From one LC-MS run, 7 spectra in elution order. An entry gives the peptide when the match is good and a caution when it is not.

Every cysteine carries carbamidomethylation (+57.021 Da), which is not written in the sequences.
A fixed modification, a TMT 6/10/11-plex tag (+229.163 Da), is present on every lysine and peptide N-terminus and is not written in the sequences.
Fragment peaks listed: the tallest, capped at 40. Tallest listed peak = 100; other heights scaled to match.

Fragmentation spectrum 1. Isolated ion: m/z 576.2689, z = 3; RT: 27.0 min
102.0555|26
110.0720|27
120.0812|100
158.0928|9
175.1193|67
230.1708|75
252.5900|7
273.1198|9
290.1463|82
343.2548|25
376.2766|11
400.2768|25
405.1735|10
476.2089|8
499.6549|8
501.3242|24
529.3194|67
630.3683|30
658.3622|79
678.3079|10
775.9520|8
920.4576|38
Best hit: LGEEFDETTADDR, almost certain, 99%
Peak labels:
102.0555|26 = E immonium
110.0720|27 = ?
120.0812|100 = F immonium
158.0928|9 = y1-NH3+
175.1193|67 = y1+
230.1708|75 = cleaved tag
252.5900|7 = ?
273.1198|9 = y2-NH3+
290.1463|82 = y2+
343.2548|25 = b1+
376.2766|11 = ?
400.2768|25 = b2+
405.1735|10 = y3+
476.2089|8 = y4+
499.6549|8 = ?
501.3242|24 = a3+
529.3194|67 = b3+
630.3683|30 = a4+
658.3622|79 = b4+
678.3079|10 = y6+
775.9520|8 = ?
920.4576|38 = b6+

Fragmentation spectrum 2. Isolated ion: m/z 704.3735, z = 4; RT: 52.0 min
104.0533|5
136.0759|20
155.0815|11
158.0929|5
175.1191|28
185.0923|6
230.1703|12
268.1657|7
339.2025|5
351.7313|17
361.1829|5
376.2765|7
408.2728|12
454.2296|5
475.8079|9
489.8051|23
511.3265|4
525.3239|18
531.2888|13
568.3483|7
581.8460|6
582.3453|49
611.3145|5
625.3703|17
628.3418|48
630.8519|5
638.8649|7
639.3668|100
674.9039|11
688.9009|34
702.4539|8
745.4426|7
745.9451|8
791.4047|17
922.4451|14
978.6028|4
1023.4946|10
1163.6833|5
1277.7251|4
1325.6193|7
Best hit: KDLYANNVLSGGTTMYPGIADR, almost certain, 99%
Peak labels:
104.0533|5 = M immonium
136.0759|20 = Y immonium
155.0815|11 = int PG
158.0929|5 = y1-NH3+
175.1191|28 = y1+
185.0923|6 = ?
230.1703|12 = cleaved tag
268.1657|7 = int PGI
339.2025|5 = int PGIA
351.7313|17 = b2++
361.1829|5 = y3+
376.2765|7 = ?
408.2728|12 = b3++
454.2296|5 = int PGIAD
475.8079|9 = ?
489.8051|23 = b4++
511.3265|4 = ?
525.3239|18 = b5++
531.2888|13 = y5+
568.3483|7 = ?
581.8460|6 = ?
582.3453|49 = b6++
611.3145|5 = y6-NH3+
625.3703|17 = ?
628.3418|48 = y6+
630.8519|5 = b7-NH3++
638.8649|7 = ?
639.3668|100 = b7++
674.9039|11 = ?
688.9009|34 = b8++
702.4539|8 = b2+
745.4426|7 = b9++
745.9451|8 = b9++ isotope
791.4047|17 = y7+
922.4451|14 = y8+
978.6028|4 = b4+
1023.4946|10 = y9+
1163.6833|5 = b6+
1277.7251|4 = b7+
1325.6193|7 = y13+

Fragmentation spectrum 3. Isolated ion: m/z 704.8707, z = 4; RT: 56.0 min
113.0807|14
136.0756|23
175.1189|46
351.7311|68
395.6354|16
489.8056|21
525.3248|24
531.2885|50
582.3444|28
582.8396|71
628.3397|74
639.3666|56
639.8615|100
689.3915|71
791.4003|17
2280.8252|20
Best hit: KDLYANNVLSGGTTM(ox)YPGIGDR, highly likely, 90%
Peak labels:
113.0807|14 = ?
136.0756|23 = Y immonium
175.1189|46 = y1+
351.7311|68 = b2++
395.6354|16 = ?
489.8056|21 = b4++
525.3248|24 = b5++
531.2885|50 = ?
582.3444|28 = b6++
582.8396|71 = ?
628.3397|74 = ?
639.3666|56 = b7++
639.8615|100 = ?
689.3915|71 = ?
791.4003|17 = ?
2280.8252|20 = ?

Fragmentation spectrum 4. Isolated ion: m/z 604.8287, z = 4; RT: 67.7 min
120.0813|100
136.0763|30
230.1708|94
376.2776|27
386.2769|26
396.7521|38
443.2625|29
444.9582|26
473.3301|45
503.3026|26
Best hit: RPPSAFFIFCGDYRPK, highly likely, 90%
Peak labels:
120.0813|100 = F immonium
136.0763|30 = Y immonium
230.1708|94 = cleaved tag
376.2776|27 = y1+
386.2769|26 = b1+
396.7521|38 = y4++
443.2625|29 = b6++
444.9582|26 = ?
473.3301|45 = y2+
503.3026|26 = ?

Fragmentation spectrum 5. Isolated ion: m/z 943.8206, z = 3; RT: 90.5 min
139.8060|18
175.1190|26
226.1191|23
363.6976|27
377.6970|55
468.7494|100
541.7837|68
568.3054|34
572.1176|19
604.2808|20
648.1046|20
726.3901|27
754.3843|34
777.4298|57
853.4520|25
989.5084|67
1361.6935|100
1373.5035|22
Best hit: GHSGWVTQIATTPQFPDMILSASR, highly likely, 90%
Peak labels:
139.8060|18 = ?
175.1190|26 = y1+
226.1191|23 = int PQ
363.6976|27 = ?
377.6970|55 = b5++
468.7494|100 = b7-H2O++
541.7837|68 = b8++
568.3054|34 = b4+
572.1176|19 = ?
604.2808|20 = ?
648.1046|20 = ?
726.3901|27 = a5+
754.3843|34 = b5+
777.4298|57 = y7+
853.4520|25 = b6+
989.5084|67 = y9+
1361.6935|100 = y12+
1373.5035|22 = ?

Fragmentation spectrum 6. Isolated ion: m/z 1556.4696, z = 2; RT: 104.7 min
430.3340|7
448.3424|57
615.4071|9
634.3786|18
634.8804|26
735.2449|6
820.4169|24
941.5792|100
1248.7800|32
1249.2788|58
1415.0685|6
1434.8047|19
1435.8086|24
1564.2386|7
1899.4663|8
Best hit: ATVNVNLLIFLLNKKFYGK, about even, 60%
Peak labels:
430.3340|7 = ?
448.3424|57 = ?
615.4071|9 = ?
634.3786|18 = ?
634.8804|26 = ?
735.2449|6 = ?
820.4169|24 = ?
941.5792|100 = b7+
1248.7800|32 = ?
1249.2788|58 = y15++
1415.0685|6 = ?
1434.8047|19 = ?
1435.8086|24 = ?
1564.2386|7 = ?
1899.4663|8 = ?

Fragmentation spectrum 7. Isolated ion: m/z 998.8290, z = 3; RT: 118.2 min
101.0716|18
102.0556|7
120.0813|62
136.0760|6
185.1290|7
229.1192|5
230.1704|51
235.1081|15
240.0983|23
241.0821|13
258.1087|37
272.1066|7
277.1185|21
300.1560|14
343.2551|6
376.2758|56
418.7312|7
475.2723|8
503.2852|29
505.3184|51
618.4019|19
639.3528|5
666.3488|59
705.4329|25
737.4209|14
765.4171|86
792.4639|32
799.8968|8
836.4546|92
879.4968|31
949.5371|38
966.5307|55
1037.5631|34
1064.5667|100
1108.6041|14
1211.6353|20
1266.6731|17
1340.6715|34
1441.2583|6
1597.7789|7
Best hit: LCYVALDFEQEMGTAASSSSLEK, almost certain, 99%
Peak labels:
101.0716|18 = Q immonium
102.0556|7 = E immonium
120.0813|62 = F immonium
136.0760|6 = Y immonium
185.1290|7 = int AL
229.1192|5 = int LD
230.1704|51 = cleaved tag
235.1081|15 = ?
240.0983|23 = int EQ-H2O
241.0821|13 = ?
258.1087|37 = int EQ
272.1066|7 = ?
277.1185|21 = int FE
300.1560|14 = int ALD
343.2551|6 = b1+
376.2758|56 = y1+
418.7312|7 = ?
475.2723|8 = ?
503.2852|29 = b2+
505.3184|51 = y2+
618.4019|19 = y3+
639.3528|5 = ?
666.3488|59 = b3+
705.4329|25 = y4+
737.4209|14 = a4+
765.4171|86 = b4+
792.4639|32 = y5+
799.8968|8 = ?
836.4546|92 = b5+
879.4968|31 = y6+
949.5371|38 = b6+
966.5307|55 = y7+
1037.5631|34 = y8+
1064.5667|100 = b7+
1108.6041|14 = y9+
1211.6353|20 = b8+
1266.6731|17 = y11+
1340.6715|34 = b9+
1441.2583|6 = ?
1597.7789|7 = b11+

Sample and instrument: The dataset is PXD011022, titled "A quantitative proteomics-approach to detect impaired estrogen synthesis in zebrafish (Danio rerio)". The specimen is from Danio rerio. Zebrafish were exposed for 21 days to the aromatase inhibitor fadrozole at 0, 0.1, 1 and 10 µg/L in a fish short-term reproduction assay to link aromatase inhibition with reproductive effects. Liver and gonad proteomes of each sex were quantified by TMT-6plex, with the dose groups and replicates pooled into one multiplexed run per tissue. Tissue homogenized in urea/thiourea/CHAPS/TEAB; TCEP reduction, iodoacetamide alkylation, overnight trypsin digestion; TMT-6plex labelling and pooling; nanoLC gradient 5–95% acetonitrile, data-dependent acquisition on Q Exactive. Sample details: material: testis; time: 21 days exposure. Proteolytic enzyme: trypsin. MS used: Q Exactive.